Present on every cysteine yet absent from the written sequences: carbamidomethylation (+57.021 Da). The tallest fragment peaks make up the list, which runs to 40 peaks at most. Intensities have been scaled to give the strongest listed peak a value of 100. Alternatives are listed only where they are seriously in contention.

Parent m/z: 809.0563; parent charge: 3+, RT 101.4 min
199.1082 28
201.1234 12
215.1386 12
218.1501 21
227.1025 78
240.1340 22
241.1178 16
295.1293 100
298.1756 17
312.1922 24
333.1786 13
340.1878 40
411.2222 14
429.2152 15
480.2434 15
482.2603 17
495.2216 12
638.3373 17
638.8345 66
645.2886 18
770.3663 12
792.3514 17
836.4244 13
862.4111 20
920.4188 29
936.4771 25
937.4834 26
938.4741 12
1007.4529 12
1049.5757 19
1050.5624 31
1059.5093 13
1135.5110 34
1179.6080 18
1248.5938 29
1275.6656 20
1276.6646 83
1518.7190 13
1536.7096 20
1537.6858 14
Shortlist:
1) SPLMSEFQSQISSNPELAAIFE (probable, 90%)
Modifications: none
Monoisotopic mass: 2424.1519 Da
Precursor mass error: -2.0 ppm
Matched intensity: 36%
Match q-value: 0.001
Species: Homo sapiens
Measured neutral mass: 2424.147 Da
Cleavage: one end was not made by the enzyme
Interpreted peaks: 295.1293: y2, 340.1878: internal PEL, 1135.5110: b10, 920.4188: b8, 1248.5938: b11, 1536.7096: b14, 645.2886: b6, 792.3514: b7, 482.2603: internal PELAA, 298.1756: b3, 429.2152: b4, 411.2222: internal PELA, 1007.4529: b9

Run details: Sample: Homo sapiens. Whole cell lysates pulled down with anti-Flag affinity gel; eluates run on SDS-PAGE, Coomassie-stained, all bands excised and in-gel digested; LC-MS/MS on Q Exactive HF; proteins searched against human UniProt at 1% FDR. Conditions of this sample: material: cells; extract: anti-Flag immunoprecipitation. The digesting enzyme was trypsin. Instrument: Q Exactive HF, HCD.